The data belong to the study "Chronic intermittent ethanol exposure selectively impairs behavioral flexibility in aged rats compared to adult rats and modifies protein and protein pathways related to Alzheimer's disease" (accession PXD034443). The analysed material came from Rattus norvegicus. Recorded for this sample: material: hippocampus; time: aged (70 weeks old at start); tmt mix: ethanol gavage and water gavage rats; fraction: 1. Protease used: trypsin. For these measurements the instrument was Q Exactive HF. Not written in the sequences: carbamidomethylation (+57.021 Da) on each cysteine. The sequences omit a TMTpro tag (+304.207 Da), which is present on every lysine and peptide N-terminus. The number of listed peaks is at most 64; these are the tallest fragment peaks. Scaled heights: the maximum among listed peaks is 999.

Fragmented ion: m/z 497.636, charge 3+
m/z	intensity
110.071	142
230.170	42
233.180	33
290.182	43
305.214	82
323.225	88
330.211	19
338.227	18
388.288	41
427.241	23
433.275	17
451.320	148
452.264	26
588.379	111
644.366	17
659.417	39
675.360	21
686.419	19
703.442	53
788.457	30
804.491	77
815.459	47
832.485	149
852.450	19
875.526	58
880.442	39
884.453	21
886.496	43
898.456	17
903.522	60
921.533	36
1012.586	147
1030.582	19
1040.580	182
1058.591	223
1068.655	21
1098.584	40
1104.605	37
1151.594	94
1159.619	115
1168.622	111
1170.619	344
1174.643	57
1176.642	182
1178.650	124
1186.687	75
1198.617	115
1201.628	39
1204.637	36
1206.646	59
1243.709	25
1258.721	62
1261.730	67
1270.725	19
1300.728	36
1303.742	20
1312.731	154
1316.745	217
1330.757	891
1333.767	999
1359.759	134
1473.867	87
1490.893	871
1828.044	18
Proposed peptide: RLEEAHK, confident
Molecular formula: C53[13C]14H113N15[15N]4O18 | Calculated monoisotopic mass: 1489.8862 Da | Explained intensity: 32% | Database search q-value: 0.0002 | Taxon: Rattus norvegicus | Residues the ladder does not order: L2-E3
Peak identities:
- p, 1490.893
- b6, 1040.580
- b4, 832.485
- y1, 451.320
- a6, 1012.586
- immonium H, 110.071
- y2, 588.379
- whole tag, 305.214
- a4, 804.491
- b5, 903.522
- a5, 875.526
- b3, 703.442
- b4-17, 815.459
- b5-17, 886.496
- y3, 659.417
- y4, 788.457
- b5^2+, 452.264
- y3^2+, 330.211
- y6, 1030.582
- b3-17, 686.419